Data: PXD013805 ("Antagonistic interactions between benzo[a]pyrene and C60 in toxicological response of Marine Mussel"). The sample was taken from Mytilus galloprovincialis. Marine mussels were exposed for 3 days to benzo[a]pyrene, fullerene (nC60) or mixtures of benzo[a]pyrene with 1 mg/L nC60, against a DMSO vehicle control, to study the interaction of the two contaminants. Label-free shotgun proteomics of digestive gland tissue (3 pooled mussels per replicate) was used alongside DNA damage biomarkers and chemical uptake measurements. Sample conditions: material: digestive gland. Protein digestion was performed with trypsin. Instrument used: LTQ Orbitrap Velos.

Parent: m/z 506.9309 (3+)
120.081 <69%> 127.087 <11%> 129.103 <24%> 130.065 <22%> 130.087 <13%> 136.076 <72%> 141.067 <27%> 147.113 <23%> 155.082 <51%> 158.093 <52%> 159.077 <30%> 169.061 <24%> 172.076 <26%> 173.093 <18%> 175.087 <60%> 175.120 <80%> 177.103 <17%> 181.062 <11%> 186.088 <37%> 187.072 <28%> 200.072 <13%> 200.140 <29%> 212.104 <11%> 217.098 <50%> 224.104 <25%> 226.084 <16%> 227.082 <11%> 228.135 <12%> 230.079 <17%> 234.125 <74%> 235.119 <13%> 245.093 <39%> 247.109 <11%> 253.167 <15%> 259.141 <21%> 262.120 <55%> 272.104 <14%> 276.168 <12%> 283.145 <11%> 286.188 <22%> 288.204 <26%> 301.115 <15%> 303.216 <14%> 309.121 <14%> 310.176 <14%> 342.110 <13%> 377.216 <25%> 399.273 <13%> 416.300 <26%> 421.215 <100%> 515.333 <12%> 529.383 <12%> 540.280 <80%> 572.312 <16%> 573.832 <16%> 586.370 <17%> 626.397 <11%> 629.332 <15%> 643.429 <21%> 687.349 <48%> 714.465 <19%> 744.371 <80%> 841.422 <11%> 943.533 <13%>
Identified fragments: 147.113 is y1+ +K; 303.216 is y2+ +R; 416.300 is y3+ +L; 529.383 is y4+ +I; 643.429 is y5+ +N; 714.465 is y6+ +A; 943.533 is y8+ +ND; 572.312 is y10++ +AE; 629.332 is y11++ +N; 262.120 is b2+ +NF; 129.103 is y1-H2O+; 130.087 is y1-NH3+; 286.188 is y2-NH3+; 399.273 is y3-NH3+; 200.140 is y3-NH3++; 626.397 is y5-NH3+; 245.093 is b2-NH3+; 234.125 is a2+; 301.115 is int. NDA; 120.081 is imm. F
Candidate sequences:
1) NFNAENDANILRK (almost certain, 99%)
Formula: C64H103N21O22 | Calculated monoisotopic mass: 1517.7587 Da | Matched intensity: 29% | Bonds covered: 9 of 12 | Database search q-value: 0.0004 | Species: Mytilus galloprovincialis | Measured neutral mass: 1517.771 Da